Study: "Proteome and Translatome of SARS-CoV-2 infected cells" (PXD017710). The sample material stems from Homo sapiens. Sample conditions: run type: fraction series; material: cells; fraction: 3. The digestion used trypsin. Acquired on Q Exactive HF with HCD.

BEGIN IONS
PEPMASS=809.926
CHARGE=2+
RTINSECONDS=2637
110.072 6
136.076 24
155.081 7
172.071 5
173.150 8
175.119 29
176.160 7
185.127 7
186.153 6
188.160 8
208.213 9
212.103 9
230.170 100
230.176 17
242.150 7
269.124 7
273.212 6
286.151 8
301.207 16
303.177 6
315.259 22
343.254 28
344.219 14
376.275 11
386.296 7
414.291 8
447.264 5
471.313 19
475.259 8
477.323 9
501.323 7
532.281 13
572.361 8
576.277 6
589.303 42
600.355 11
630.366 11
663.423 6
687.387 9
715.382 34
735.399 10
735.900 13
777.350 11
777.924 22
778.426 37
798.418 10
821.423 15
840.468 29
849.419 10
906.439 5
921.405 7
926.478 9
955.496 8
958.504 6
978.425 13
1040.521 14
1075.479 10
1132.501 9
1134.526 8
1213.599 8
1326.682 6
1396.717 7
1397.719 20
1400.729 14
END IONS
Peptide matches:
1. (tmt)-LQEDM(ox)QNVLQR - near certain
Share of listed intensity explained: 46%
Cleavages seen: 6 of 10
From protein: Acyl-CoA-binding domain-containing protein 5 (ACBD5, Q5T8D3)
Position in protein: 456-466
Organism: Homo sapiens
Residues whose order the peaks leave open: M5-L9
Peaks accounted for: y1 = 175.12; y2 = 303.18; b1 = 343.25; b2 = 471.31; b3 = 600.36; b4 = 715.38; y2-NH3 = 286.15; y7-CH4SO = 840.47; y8-CH4SO = 955.50; b5-CH4SO = 798.42; b6-CH4SO = 926.48; b7-CH4SO = 1040.52; a1 = 315.26; a3 = 572.36; a4 = 687.39; precursor-CH4SO^2+ = 777.92; tag ion = 230.17; precursor-CH4SO^2+ 13C = 778.43